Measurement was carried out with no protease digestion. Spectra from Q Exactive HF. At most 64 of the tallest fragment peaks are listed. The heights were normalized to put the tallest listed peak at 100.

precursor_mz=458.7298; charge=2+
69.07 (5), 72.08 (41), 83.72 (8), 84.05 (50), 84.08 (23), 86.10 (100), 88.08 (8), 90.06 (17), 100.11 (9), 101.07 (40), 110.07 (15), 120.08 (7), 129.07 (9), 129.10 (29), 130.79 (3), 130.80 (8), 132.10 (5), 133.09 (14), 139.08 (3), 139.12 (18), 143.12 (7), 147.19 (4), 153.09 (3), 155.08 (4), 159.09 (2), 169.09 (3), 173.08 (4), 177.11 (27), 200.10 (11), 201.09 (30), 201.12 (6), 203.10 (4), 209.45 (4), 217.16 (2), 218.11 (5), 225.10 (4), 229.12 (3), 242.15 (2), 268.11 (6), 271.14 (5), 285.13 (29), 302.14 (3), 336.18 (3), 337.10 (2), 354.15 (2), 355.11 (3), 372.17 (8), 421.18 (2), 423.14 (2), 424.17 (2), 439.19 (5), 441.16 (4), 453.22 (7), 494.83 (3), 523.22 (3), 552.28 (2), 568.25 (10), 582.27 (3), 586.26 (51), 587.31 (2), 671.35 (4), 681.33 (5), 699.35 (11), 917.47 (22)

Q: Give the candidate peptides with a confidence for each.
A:
#1 FHSVDIQA (firm)

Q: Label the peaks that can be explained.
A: 90.06 -> y1; 218.11 -> y2; 285.13 -> b2; 372.17 -> b3; 586.26 -> b5; 699.35 -> b6; 200.10 -> y2-H2O; 201.09 -> y2-NH3; 354.15 -> b3-H2O; 453.22 -> b4-H2O; 568.25 -> b5-H2O; 681.33 -> b6-H2O; 671.35 -> a6; 201.12 -> internal-DI-CO; 225.10 -> internal-HS; 229.12 -> internal-DI; 242.15 -> internal-IQ; 302.14 -> internal-SVD; 439.19 -> internal-HSVD; 72.08 -> immonium V; 84.05 -> immonium Q-NH3; 86.10 -> immonium L/I; 101.07 -> immonium Q; 110.07 -> immonium H; 120.08 -> immonium F

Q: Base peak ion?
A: Peak at m/z 86.10, assigned immonium L/I: the immonium ion of leucine or isoleucine.

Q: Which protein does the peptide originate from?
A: RANBP2-like and GRIP domain-containing protein 1 (RGPD1, P0DJD0), residues 624 to 631; the same sequence is also encoded elsewhere (other genes: 6).

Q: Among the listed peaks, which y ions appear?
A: y1 and y2.